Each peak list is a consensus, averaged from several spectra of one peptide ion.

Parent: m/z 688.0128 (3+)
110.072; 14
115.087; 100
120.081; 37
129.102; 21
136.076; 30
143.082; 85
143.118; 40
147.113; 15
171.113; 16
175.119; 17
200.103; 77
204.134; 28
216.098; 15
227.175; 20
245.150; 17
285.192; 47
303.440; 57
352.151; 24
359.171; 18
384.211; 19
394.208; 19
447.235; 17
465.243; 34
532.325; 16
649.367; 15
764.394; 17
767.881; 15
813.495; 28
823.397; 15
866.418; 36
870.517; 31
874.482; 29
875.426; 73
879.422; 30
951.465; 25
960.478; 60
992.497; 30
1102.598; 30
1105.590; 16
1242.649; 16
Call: AAGLSQYEHLIDDAIAW[Trp->Kynurenin]GK (confidence 99%)
PTMs: oxidation to kynurenine on W17
Chemical formula: C92H140N24O30
Calculated mass: 2061.0167 Da
Explained intensity: 70%
Source protein: Transaldolase A (talA, P0A867)
Species: Escherichia coli
Peak labels:
ion	m/z
immonium H	110.072
a(2)	115.087
y(1)-H2O	129.102
immonium Y	136.076
b(2)	143.082
internal GL-CO	143.118
y(1)	147.113
internal GL	171.113
b(3)	200.103
y(2)	204.134
internal SQ	216.098
internal LI	227.175
y(3)	394.208
y(4)-H2O	447.235
y(4)	465.243
y(6)	649.367
y(7)	764.394
y(13)^2	767.881
y(14)-NH3^2	823.397
y(15)-H2O^2	866.418
y(15)^2	875.426
y(8)	879.422
y(17)-H2O^2	951.465
y(17)^2	960.478
y(9)	992.497
y(10)	1105.590
y(11)	1242.649

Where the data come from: Sample species: Escherichia coli. Fragmentation technique: HCD.